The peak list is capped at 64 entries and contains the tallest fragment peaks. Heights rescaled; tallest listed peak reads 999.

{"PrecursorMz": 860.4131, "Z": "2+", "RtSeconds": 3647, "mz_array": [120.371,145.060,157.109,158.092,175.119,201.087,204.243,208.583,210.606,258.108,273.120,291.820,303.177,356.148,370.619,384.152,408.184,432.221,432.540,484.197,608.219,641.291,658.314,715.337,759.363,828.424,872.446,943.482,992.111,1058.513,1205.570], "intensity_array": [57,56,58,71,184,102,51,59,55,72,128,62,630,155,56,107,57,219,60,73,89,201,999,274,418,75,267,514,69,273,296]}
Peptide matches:
  LGSGAEFDALTPEEQR (confidence 0.99)
Monoisotopic mass: 1718.8111 Da; Share of listed intensity explained: 80%; Organism: Priestia megaterium; Observed mass: 1718.812 Da
Interpreted peaks: 145.060 -> internal-GS, 157.109 -> y1-H2O, 158.092 -> y1-NH3, 175.119 -> y1, 201.087 -> internal-AE, 258.108 -> internal-EQ, 273.120 -> internal-GSGA, 303.177 -> y2, 356.148 -> internal-PEE, 432.221 -> y3, 641.291 -> y5-NH3, 658.314 -> y5, 759.363 -> y6, 872.446 -> y7, 943.482 -> y8, 1058.513 -> y9, 1205.570 -> y10

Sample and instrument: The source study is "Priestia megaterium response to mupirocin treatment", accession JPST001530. Source species: Priestia megaterium NBRC 15308 = ATCC 14581. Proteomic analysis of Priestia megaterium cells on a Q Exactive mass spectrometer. Recorded for this sample: strain: NBRC 15308 (ATCC 14581). Digestion was done with trypsin. Spectrometer: Q Exactive.